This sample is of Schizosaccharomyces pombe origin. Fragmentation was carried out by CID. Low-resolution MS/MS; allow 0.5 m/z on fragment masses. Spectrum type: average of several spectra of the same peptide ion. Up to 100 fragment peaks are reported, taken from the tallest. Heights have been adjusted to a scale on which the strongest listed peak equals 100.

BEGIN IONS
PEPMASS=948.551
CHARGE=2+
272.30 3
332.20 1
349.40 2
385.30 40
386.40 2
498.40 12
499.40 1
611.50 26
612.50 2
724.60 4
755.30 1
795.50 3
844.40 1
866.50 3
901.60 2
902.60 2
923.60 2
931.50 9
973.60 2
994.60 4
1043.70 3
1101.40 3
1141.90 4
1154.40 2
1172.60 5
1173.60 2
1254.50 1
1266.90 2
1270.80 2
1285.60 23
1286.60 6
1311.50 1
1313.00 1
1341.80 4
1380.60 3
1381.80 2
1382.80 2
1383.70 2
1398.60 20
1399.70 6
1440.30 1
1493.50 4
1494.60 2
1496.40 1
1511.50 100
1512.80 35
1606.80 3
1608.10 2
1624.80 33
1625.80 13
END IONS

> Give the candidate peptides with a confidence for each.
{"EQLAIAEFAQALLIIPR": 0.99}

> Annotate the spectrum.
y3 = 385.30; b15 = 1624.80; y5 = 611.50; b12 = 1285.60; b13 = 1398.60; b15 isotope = 1625.80; y4 = 498.40; b12 isotope = 1286.60; b13 isotope = 1399.70; b11 = 1172.60; y6 = 724.60; y12 = 1341.80; y10 = 1141.90; y9 = 994.60; y7 = 795.50; y2 = 272.30; b13-H2O = 1380.60; b10 = 1101.40; b15-H2O = 1606.80; y8 = 923.60; y11 = 1270.80; y3 isotope = 386.40; b8 = 902.60; b9 = 973.60; b11-H2O = 1154.40; b11 isotope = 1173.60; y5 isotope = 612.50; y4 isotope = 499.40